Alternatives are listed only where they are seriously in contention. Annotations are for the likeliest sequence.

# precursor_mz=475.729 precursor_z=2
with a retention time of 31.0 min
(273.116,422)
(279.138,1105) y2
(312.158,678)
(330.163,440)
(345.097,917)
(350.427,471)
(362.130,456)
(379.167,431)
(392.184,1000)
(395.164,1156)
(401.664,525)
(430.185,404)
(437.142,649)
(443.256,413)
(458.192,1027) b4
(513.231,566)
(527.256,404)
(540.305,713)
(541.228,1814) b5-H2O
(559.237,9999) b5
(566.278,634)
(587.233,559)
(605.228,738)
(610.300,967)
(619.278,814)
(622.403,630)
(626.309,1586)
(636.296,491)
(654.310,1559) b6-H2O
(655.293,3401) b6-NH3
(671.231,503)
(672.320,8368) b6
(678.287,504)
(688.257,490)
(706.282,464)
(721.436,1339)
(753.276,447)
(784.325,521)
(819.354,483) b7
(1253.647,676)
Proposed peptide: ENVDTLM(ox)I
Confidence in the match: 0.95
PTMs: oxidation on M7; Chemical formula: C39H67N9O16S; Monoisotopic mass: 949.4426 Da; Matched intensity: 57%; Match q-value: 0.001; Neutral mass: 949.443 Da

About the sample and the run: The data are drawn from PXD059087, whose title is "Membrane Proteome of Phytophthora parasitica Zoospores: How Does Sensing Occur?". The sample comes from Phytophthora nicotianae. Experimental condition: material: zoospore cell body membrane fraction; time: zoospore stage; medium: V8 liquid medium, then 2% water agar for 7 days, zoospores released in water; extract: membrane-enriched (Mem-PER), SDS-PAGE gel band in-gel tryptic digest. Proteolysis: trypsin. MS instrument: timsTOF Pro.